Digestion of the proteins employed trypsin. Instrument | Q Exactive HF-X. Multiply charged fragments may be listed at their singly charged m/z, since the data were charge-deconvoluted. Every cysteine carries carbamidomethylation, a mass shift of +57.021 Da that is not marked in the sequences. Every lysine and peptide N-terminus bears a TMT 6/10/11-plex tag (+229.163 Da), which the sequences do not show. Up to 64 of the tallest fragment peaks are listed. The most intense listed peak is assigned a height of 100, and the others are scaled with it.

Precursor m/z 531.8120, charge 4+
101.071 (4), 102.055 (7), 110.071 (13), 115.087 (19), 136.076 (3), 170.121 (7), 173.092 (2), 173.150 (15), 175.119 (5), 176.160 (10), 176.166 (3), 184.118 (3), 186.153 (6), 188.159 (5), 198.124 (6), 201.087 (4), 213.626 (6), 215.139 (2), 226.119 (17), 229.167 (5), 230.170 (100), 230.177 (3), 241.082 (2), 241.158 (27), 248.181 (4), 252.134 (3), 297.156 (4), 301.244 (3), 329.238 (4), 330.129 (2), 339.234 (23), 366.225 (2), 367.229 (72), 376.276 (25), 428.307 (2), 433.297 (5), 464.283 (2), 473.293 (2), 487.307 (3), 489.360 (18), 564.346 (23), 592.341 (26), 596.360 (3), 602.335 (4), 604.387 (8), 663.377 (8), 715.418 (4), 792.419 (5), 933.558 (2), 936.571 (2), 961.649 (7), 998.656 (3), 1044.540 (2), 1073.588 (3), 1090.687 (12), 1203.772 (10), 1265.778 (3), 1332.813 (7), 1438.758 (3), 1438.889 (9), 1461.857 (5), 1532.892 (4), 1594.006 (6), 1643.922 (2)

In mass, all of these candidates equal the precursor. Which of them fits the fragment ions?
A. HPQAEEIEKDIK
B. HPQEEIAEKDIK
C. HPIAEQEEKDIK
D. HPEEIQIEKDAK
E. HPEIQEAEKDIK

Answer: A (HPQAEEIEKDIK). How many b and y ions match? 15 for A, 10 for B, 8 for C, 4 for D and 8 for E.

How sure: confident, 99%
Peaks accounted for: 101.071 = immonium Q, 102.055 = immonium E, 110.071 = immonium H, 173.092 = AE-CO internal, 184.118 = b1²⁺, 198.124 = PQ-CO internal, 201.087 = AE internal, 226.119 = PQ internal, 230.170 = whole tag, 297.156 = PQA internal, 330.129 = AEE internal, 339.234 = a1, 367.229 = b1, 376.276 = y1, 464.283 = b2, 473.293 = KD internal, 487.307 = EK internal, 489.360 = y2, 564.346 = a3, 592.341 = b3, 602.335 = EKD internal, 604.387 = y3, 663.377 = b4, 715.418 = IEKD internal, 792.419 = b5, 961.649 = y4, 1090.687 = y5, 1203.772 = y6, 1332.813 = y7, 1461.857 = y8, 1532.892 = y9, 1643.922 = y10-NH3